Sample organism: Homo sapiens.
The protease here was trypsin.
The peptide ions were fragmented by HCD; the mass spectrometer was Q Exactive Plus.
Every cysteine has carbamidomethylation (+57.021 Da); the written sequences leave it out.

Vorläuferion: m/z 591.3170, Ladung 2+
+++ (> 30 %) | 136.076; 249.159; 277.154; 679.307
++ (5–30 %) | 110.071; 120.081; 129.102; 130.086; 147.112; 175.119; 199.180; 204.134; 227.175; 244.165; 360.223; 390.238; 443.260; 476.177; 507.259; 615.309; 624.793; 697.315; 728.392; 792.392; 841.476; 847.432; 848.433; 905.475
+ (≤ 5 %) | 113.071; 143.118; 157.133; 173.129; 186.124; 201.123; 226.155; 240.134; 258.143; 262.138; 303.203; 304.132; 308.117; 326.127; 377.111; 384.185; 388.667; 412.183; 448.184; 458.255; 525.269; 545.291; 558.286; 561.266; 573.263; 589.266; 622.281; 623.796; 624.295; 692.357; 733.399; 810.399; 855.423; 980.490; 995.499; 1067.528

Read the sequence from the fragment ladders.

The precursor has m/z 591.3170 and charge 2+, which gives a neutral mass of 1180.619 Da.

The y series goes from the C-terminus, and its starting value is water plus a proton (19.018):
y1 147.112: +128.094 = K
y2 204.134: +57.022 = G
y3 303.203: +99.069 = V
y4 360.223: +57.020 = G
y5 507.259: +147.036 = M(+15.99)
y6 622.281: +115.022 = D
y7 679.307: +57.026 = G
y8 792.392: +113.085 = L/I
y9 905.475: +113.083 = L/I
End of the y ladder to MH+: 276.15 = a gap, perhaps L/I + Y

Here is the b series, read from the N-terminus and starting from a proton (1.007):
b2 277.154: +276.147 = a gap, perhaps L/I + Y
b3 390.238: +113.084 = L/I

Reading, N- to C-terminus: (276.147 Da)LLGDM[+15.9949]GVGK (unresolved stretches are given as masses). L is written for L/I.

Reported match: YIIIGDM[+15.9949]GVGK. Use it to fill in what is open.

The gap of 276.147 is YI, calculated 276.147.
Total: 1180.616 Da calculated, 1180.619 Da from the precursor.

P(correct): 99%
Peak labels:
129.10 → y1-H2O
130.09 → y1-NH3
136.08 → Imm-Y
147.11 → y1
186.12 → y2-H2O
199.18 → internal II-CO
204.13 → y2
227.18 → internal II
249.16 → a2
277.15 → b2
303.20 → y3
304.13 → internal M[+15.9949]GV
360.22 → y4
377.11 → internal GDM[+15.9949]G
390.24 → b3
443.26 → y5-CH4SO
507.26 → y5
558.29 → y6-CH4SO
615.31 → y7-CH4SO
622.28 → y6
679.31 → y7
728.39 → y8-CH4SO
792.39 → y8
841.48 → y9-CH4SO
905.48 → y9